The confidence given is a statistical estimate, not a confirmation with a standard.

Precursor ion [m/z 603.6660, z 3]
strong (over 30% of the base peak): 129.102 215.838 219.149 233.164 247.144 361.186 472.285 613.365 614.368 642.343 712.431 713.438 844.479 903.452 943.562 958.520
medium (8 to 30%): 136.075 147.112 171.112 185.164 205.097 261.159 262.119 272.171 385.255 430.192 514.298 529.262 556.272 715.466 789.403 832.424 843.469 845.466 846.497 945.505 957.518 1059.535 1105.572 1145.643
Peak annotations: no assignments
First choice: not identified
Observed mass: 1807.976 Da

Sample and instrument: Digested with trypsin. Fragmentation: HCD; instrument: Q Exactive HF-X.